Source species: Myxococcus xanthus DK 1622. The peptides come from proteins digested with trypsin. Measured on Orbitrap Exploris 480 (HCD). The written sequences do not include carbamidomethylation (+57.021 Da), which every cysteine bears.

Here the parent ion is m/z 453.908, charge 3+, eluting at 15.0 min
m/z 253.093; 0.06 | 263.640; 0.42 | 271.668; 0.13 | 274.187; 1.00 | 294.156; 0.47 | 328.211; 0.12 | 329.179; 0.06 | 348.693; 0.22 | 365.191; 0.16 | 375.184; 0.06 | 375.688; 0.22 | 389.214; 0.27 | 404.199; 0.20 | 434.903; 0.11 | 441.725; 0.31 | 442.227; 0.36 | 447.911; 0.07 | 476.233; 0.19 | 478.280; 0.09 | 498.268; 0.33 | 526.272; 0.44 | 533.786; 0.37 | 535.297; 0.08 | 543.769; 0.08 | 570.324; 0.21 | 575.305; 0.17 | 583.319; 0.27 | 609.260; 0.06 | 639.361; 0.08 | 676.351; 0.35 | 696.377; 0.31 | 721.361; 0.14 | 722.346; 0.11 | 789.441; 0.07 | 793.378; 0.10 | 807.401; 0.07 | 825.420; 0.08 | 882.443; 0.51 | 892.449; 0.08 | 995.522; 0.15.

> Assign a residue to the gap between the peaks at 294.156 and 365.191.
They sit 71.035 apart, and that matches alanine (A) (residue mass 71.037).

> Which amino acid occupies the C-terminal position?
Arginine, R.

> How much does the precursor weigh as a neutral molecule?
1358.702 Da, calculated as (m/z − 1.00728) × 3.

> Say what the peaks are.
274.187 (y2); 389.214 (y3); 526.272 (y4); 263.640 (y4^2); 639.361 (y5); 696.377 (y6); 348.693 (y6^2); 825.420 (y7); 882.443 (y8); 441.725 (y8^2); 995.522 (y9); 498.268 (y9^2); 533.786 (y10^2); 583.319 (y11^2); 434.903 (y12^3); 294.156 (b3); 365.191 (b4); 478.280 (b5); 535.297 (b6); 721.361 (b8); 543.769 (b11^2); 253.093 (internal HD)

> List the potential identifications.
GHVALGEGLHDVR
Probability correct: 0.99
Runners-up: none
Another precursor seems to contribute: VGKEGVITVEEAK (3+), giving 476.233 (y4); 570.324 (b6); 575.305 (y5); 676.351 (y6)